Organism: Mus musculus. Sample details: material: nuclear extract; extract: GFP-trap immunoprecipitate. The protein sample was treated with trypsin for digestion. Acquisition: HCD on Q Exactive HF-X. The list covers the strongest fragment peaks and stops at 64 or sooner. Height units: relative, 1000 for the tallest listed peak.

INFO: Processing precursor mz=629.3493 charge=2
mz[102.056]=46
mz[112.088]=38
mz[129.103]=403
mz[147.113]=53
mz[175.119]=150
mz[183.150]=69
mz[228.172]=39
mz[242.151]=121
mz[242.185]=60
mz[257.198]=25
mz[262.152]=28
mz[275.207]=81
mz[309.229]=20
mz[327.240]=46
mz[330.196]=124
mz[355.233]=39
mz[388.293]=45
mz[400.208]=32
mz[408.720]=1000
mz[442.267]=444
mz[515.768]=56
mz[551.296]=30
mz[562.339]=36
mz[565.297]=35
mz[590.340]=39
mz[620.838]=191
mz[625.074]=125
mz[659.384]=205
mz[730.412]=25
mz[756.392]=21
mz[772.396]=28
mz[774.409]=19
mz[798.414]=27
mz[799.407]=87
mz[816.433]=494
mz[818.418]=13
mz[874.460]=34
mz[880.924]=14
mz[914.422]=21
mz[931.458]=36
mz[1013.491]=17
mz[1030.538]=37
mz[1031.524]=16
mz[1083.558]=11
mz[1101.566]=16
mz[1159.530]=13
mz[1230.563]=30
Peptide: KVVDPETGRTR
Estimated probability: 99%
PTMs: none
Elemental formula: C52H92N18O18
Calculated monoisotopic mass: 1256.6837 Da
Matched intensity: 62%
Bonds covered: 6 of 10
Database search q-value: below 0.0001
Protein: ADP-ribosylation factor-like protein 6-interacting protein 4 (Arl6ip4, Q9JM93)
Position in protein: 178-188
Measured neutral mass: 1256.684 Da
Annotation: 102.06 imm E; 112.09 imm R-NH3; 175.12 y1; 228.17 b2; 309.23 b3-H2O; 327.24 b3; 400.21 y7-NH3++; 408.72 y7++; 442.27 b4; 515.77 y9++; 565.30 y10++; 590.34 y5; 620.84 precursor-NH3++; 798.41 y7-H2O; 799.41 y7-NH3; 816.43 y7; 931.46 y8; 1013.49 y9-NH3; 1030.54 y9